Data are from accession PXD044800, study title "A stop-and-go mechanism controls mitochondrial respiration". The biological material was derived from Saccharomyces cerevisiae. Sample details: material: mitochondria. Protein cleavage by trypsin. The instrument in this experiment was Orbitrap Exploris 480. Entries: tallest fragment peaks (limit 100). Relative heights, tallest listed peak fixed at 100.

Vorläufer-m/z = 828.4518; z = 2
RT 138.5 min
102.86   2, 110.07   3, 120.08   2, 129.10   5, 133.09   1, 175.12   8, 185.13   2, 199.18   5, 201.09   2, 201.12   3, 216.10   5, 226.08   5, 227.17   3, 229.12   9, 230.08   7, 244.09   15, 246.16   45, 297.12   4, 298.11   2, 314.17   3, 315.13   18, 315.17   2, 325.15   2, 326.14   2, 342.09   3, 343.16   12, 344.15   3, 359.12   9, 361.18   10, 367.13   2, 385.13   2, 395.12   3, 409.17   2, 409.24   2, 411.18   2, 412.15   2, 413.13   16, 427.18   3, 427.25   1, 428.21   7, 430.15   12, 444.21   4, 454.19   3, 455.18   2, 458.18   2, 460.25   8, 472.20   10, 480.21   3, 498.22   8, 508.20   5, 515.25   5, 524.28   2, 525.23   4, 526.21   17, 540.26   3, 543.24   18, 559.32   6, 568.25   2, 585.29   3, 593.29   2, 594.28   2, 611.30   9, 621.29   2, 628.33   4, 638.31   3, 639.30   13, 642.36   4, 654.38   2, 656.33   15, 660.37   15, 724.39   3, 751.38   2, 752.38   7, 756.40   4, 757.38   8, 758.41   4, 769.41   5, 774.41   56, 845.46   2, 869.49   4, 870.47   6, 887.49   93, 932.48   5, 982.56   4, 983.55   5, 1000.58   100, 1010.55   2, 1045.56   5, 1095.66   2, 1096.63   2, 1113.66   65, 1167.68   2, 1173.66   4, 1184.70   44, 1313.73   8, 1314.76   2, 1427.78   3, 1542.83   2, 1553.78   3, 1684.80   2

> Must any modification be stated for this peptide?
No, none.

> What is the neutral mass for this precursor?
By the relation M = (m/z − 1.00728) × 2, M is 1654.889 Da.

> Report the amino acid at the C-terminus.
Arginine (R).

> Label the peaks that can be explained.
y1 175.12, internal AL 185.13, internal LL-CO 199.18, internal EA 201.09, a2 201.12, internal NT 216.10, internal NE-H2O 226.08, internal LL 227.17, b2 229.12, internal DN 230.08, internal NE 244.09, y2 246.16, internal NEA-H2O 297.12, internal EAL 314.17, internal NEA 315.13, a3 315.17, b3-H2O 325.15, b3-NH3 326.14, b3 343.16, y3-NH3 344.15, internal DNE 359.12, y3 361.18, internal DNEA 430.15, b4-H2O 454.19, b4-NH3 455.18, y4 460.25, b4 472.20, a5 515.25, b5-H2O 525.23, b5-NH3 526.21, b5 543.24, y5 559.32, a6 628.33, b6-H2O 638.31, b6-NH3 639.30, y6-H2O 642.36, b6 656.33, y6 660.37, b7-NH3 752.38, y7-H2O 756.40, y7-NH3 757.38, b7 769.41, y7 774.41, y8-H2O 869.49, y8-NH3 870.47, y8 887.49, y9-H2O 982.56, y9-NH3 983.55, y9 1000.58, y10-H2O 1095.66, y10-NH3 1096.63, y10 1113.66, y11-NH3 1167.68, y11 1184.70, y12 1313.73, y13 1427.78, y14 1542.83

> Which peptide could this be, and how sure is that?
LDNEALLLNTVVDAR
Confidence: 0.99

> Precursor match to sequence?
Referenced to the computed m/z of 828.4518, the error is 0.0 ppm.

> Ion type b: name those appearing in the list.
b2, b3, b4, b5, b6 and b7.

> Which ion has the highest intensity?
Assignment for m/z 1000.58: y9, i.e. the last 9 residues (LLNTVVDAR), charge 1+.